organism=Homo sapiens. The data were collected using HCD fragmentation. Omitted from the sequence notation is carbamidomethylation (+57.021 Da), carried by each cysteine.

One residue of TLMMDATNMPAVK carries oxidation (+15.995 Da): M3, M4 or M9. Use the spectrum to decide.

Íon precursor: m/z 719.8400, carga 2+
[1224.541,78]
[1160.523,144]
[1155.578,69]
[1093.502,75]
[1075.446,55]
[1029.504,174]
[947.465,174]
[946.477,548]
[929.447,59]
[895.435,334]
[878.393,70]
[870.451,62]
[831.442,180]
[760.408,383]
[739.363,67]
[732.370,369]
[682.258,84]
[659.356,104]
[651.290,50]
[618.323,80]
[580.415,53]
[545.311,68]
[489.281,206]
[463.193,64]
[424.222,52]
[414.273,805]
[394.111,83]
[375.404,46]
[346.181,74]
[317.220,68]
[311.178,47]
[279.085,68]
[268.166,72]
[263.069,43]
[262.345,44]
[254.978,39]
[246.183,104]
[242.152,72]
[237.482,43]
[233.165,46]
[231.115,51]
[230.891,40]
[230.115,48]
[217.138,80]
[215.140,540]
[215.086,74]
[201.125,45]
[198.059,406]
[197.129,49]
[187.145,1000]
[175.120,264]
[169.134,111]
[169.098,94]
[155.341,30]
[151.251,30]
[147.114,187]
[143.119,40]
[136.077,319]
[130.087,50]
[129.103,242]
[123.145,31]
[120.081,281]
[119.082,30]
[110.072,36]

Assigned site M4: TLMM(ox)DATNMPAVK. Looking at b3 at 346.181 and y10 at 1093.502, the match is with M4, not with M3. The modification must be on M4, not on M9, to fit y7 at 760.408, y8 at 831.442 and y9 at 946.477.

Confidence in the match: strong, 90%
Peak labels:
y1-H2O	129.10
y1-NH3	130.09
y1	147.11
internal PA	169.10
a2	187.15
b2-H2O	197.13
b2	215.14
y2	246.18
internal M(ox)D	263.07
internal PAV	268.17
internal MM(ox)	279.09
y3	317.22
b3	346.18
internal MM(ox)D	394.11
y4	414.27
y5	545.31
y6	659.36
y7	760.41
y8	831.44
y9-NH3	929.45
y9	946.48
y10-CH4SO	1029.50
y10	1093.50
y11	1224.54